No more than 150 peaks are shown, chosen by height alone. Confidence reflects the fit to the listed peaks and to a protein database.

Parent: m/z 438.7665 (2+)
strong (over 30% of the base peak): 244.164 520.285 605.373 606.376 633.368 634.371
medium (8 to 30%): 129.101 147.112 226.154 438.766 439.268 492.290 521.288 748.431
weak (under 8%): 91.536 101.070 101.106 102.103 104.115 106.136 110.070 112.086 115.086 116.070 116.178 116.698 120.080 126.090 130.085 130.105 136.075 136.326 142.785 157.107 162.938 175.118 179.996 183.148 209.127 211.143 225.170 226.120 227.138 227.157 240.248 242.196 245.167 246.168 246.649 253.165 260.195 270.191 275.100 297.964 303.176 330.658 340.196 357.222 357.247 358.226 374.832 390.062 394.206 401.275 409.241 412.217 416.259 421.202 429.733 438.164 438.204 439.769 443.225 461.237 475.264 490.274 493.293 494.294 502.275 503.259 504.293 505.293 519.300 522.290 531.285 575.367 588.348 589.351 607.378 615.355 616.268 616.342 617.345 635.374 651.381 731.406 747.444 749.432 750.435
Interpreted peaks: 147.11 = y1 | 244.16 = y2 | 357.25 = y3 | 270.19 = b2 | 357.22 = b3 | 520.29 = b4 | 633.37 = b5 | 129.10 = y1-H2O | 130.09 = y1-NH3 | 226.15 = y2-H2O | 227.14 = y2-NH3 | 253.17 = b2-NH3 | 340.20 = b3-NH3 | 502.28 = b4-H2O | 503.26 = b4-NH3 | 615.36 = b5-H2O | 616.34 = b5-NH3 | 242.20 = a2 | 492.29 = a4 | 605.37 = a5 | 438.77 = prec(2+) | 183.15 = LP-CO internal | 211.14 = LP internal | 461.24 = SYLP internal | 101.11 = Imm-K | 112.09 = Imm-R-NH3 | 136.08 = Imm-Y | 130.11 = y1-H2O iso1 | 227.16 = y2-H2O iso1 | 245.17 = y2 iso1 | 246.17 = y2 iso2 | 358.23 = b3 iso1 | 439.27 = prec(2+) iso1 | 439.77 = prec(2+) iso2 | 493.29 = a4 iso1 | 494.29 = a4 iso2 | 521.29 = b4 iso1 | 522.29 = b4 iso2 | 606.38 = a5 iso1 | 607.38 = a5 iso2 | 617.35 = b5-NH3 iso1 | 634.37 = b5 iso1 | 635.37 = b5 iso2
Ranked matches: {"RISYLPK": 0.99}
Explained intensity: 89%; Bond coverage: 5 of 6; Species: Flavobacterium johnsoniae

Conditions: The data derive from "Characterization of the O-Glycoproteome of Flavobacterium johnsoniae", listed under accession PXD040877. Biological source: Flavobacterium johnsoniae UW101. Sample conditions: strain: UW101; material: soluble fraction; extract: SDS-PAGE gel bands, trypsin digest. Digested with trypsin. Acquisition was done on Orbitrap Fusion Lumos.